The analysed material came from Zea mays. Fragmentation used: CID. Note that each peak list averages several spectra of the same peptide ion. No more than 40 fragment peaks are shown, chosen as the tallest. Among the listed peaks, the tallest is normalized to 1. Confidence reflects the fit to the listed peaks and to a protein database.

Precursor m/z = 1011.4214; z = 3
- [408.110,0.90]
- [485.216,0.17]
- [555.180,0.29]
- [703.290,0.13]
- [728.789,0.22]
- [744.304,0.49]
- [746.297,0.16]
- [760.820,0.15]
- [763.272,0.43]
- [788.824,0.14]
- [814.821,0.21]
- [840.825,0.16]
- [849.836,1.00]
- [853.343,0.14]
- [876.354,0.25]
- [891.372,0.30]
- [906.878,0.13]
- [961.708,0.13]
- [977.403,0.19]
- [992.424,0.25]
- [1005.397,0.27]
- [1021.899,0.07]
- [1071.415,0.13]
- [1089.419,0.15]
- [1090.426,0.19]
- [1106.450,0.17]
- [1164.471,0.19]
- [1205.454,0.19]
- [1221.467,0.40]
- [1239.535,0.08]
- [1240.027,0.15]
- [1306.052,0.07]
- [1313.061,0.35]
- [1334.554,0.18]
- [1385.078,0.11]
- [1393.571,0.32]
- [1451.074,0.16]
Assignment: GPLGC(+57.02)C(+57.02)VFTGDYEGNALDETLHAFC(+57.02)DN [99%]
Modifications: carbamidomethylation on C5, carbamidomethylation on C6 and carbamidomethylation on C25
Molecular formula: C128H186N34O46S3
Theoretical neutral mass: 3031.2423 Da
Residues the ladder does not order: G1-C5, C6-V7, G10-D11, G14-N15, H22-A23, C25-N27
Ion assignments:
m/z 408.110: y3
m/z 555.180: y4
m/z 763.272: y6
m/z 876.354: y7
m/z 977.403: y8
m/z 1106.450: y9
m/z 1221.467: y10
m/z 1334.554: y11
m/z 703.290: y12++
m/z 788.824: y14++
m/z 853.343: y15++
m/z 1071.415: y19++
m/z 485.216: b5
m/z 744.304: b7
m/z 891.372: b8
m/z 992.424: b9
m/z 1164.471: b11
m/z 1239.535: b23++
m/z 1313.061: b24++
m/z 1089.419: y9-NH3
m/z 1005.397: precursor-H2O+++
m/z 1090.426: y9-NH3 13C
m/z 1240.027: b23++ 13C